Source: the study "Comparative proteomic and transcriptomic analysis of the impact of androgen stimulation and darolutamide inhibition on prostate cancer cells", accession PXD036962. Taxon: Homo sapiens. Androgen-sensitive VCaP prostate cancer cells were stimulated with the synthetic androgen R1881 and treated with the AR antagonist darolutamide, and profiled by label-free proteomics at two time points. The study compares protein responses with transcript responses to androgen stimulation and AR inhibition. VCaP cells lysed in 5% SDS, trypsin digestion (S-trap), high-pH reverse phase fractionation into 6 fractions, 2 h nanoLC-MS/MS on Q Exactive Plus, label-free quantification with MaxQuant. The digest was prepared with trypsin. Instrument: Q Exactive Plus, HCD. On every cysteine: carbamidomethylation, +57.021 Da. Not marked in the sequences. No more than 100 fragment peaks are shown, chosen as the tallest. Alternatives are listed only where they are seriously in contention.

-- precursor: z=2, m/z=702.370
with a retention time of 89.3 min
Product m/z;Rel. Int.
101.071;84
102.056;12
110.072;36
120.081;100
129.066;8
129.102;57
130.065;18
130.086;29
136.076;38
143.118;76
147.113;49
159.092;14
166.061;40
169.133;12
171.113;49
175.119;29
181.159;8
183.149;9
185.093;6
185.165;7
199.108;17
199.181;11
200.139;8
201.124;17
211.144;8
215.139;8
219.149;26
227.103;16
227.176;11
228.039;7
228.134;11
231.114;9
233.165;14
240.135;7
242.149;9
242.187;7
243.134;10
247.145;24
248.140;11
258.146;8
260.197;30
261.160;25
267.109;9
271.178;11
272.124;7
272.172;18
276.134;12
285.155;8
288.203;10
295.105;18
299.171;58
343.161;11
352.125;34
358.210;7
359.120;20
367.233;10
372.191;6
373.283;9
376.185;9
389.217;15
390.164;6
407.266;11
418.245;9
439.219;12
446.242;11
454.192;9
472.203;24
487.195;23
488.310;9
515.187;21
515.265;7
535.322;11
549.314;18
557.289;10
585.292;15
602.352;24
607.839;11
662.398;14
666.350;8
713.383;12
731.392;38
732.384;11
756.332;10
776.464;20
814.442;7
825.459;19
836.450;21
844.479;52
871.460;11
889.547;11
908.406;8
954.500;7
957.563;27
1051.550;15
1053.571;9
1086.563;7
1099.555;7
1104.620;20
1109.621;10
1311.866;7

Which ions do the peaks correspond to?
y1 +K = 147.113 | y2 +L = 260.197 | y3 +F = 407.266 | y5 +GA = 535.322 | y8 +GAI = 776.464 | y9 +L = 889.547 | y11 +GY = 1109.621 | b1 +[Formyl]-H = 166.061 | b2 +E = 295.105 | b3 +G = 352.125 | b4 +Y = 515.187 | b7 +LGA = 756.332 | y1-H2O = 129.102 | y1-NH3 = 130.086 | y2-H2O = 242.187 | a2 = 267.109 | a4 = 487.195 | int. LGA = 242.149 | int. GAF = 276.134 | int. GAIG = 299.171 | int. IGAF = 389.217 | imm. E = 102.056 | imm. H = 110.072 | imm. F = 120.081 | imm. Y = 136.076

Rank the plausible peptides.
[Formyl]-HEGYLGAIGAFLK [good, 90%]

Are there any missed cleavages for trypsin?
It has none.

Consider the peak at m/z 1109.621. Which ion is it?
The signal at m/z 1109.621 corresponds to y11, namely the last 11 residues (GYLGAIGAFLK), charge 1+.